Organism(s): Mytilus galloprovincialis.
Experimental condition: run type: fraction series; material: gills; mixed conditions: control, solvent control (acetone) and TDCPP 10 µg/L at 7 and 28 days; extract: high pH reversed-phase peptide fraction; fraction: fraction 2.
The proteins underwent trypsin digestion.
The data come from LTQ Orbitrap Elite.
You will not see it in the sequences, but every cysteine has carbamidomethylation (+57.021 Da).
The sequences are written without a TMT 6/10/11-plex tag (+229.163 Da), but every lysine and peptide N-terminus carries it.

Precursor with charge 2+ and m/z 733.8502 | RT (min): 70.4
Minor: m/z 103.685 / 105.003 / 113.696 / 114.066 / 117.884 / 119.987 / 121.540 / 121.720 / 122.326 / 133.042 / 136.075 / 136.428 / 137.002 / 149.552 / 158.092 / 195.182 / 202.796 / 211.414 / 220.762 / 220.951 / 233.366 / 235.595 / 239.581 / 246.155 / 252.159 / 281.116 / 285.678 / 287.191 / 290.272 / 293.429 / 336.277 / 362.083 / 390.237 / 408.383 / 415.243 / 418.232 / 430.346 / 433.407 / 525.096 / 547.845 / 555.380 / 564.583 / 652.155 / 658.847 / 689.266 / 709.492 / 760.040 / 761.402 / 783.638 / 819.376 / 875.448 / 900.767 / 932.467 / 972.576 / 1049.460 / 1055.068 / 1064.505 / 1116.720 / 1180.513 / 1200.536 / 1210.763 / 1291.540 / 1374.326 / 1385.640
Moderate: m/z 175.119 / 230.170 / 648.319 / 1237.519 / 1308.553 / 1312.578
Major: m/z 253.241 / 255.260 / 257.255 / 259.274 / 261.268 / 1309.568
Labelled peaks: 648.319 (b4), 175.119 (y1), 230.170 (intact tag), 246.155 (y2), 761.402 (b5), 875.448 (b6), 932.467 (b7), 418.232 (b2), 1049.460 (y9), 819.376 (y7), 287.191 (b1), 390.237 (a2), 1180.513 (y10), 133.042 (immonium C(cam)), 158.092 (y1-NH3), 689.266 (y6-NH3)
Hits:
- GMTELNGCEAR (99%)
Calculated mass: 1465.6856 Da; Precursor mass error: +0.1 ppm; Explained intensity: 22%; Backbone bonds with an ion: 8 of 10; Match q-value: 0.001; Order taken from the database: T3-E4, C8-E9